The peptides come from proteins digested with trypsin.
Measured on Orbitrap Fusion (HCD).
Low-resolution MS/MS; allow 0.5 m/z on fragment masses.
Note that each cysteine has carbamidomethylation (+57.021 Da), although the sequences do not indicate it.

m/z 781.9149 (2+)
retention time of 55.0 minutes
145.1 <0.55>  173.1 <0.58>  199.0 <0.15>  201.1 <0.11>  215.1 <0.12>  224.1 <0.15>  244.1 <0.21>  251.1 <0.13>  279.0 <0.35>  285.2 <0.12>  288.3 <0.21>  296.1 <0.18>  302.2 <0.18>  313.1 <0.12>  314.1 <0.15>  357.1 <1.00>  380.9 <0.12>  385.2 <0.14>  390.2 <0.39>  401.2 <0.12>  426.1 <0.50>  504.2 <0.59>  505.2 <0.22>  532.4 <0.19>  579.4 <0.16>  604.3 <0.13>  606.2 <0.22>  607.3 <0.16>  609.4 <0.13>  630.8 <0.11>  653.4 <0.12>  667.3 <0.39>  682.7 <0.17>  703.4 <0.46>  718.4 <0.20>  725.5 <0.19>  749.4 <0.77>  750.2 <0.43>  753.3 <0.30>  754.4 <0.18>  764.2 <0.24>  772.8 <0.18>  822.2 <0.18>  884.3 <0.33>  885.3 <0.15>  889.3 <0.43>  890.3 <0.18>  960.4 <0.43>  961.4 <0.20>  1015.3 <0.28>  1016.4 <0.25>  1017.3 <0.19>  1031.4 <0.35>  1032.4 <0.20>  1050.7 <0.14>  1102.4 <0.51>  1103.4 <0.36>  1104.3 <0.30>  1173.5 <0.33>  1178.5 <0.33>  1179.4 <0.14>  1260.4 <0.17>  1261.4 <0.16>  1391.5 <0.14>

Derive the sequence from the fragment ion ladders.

The precursor, m/z 781.9149 with charge state 2+, has neutral mass 1561.815 Da.

The y series goes from the C-terminus, and its starting value is water plus a proton (19.018):
y? 390.2: +371.2 = a gap of unknown composition
y? 505.2: +115.0 = D
y? 606.2: +101.0 = T
y? 703.4: +97.2 = P
y? 889.3: +185.9 = perhaps W, or A + D, or E + G, or S + V (order unknown)
y? 960.4: +71.1 = A
y? 1031.4: +71.0 = A
y? 1178.5: +147.1 = F
MH+ exceeds the last y ion by 384.3, corresponding to a gap of unknown composition

We read the b series from the N-terminus, starting from a proton (1.007):
b2 201.1: +200.1 = perhaps A + E, or L/I + S, or T + V (order unknown)
b3 314.1: +113.0 = L/I
b4 385.2: +71.1 = A
b5 532.4: +147.2 = F
b? 1173.5: +641.1 = a gap of unknown composition
b? 1260.4: +86.9 = S
Step from the final b ion to the whole peptide (MH+ - H2O): 284.4 = perhaps F + H, or H + M(+15.99), or K/Q + R (order unknown)

From these steps alone: [200.1]LAFAA[185.9]PTDS[284.4]. Mass does not tell L from I, so L stands for either.

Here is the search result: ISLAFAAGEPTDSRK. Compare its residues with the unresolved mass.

IS weighs 200.116, for the gap of 200.1.
GE weighs 186.064, for the gap of 185.9.
RK weighs 284.196, for the gap of 284.4.
Peptide mass: 1561.810 Da (calculated).

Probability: 0.99
Interpreted peaks: a4 (357.1) | a5 (504.2) | a2 (173.1) | y6 (703.4) | y8 (889.3) | y9 (960.4) | y3 (390.2) | y10 (1031.4) | b12 (1173.5) | y11 (1178.5) | y4 (505.2) | y5 (606.2) | y9+i (961.4) | y10+i (1032.4) | b5 (532.4) | y14²⁺ (725.5) | parent-H2O²⁺ (772.8) | y8+i (890.3) | b3-H2O (296.1) | b13 (1260.4) | b13+i (1261.4) | b3 (314.1) | b4 (385.2) | y11+i (1179.4) | b2 (201.1)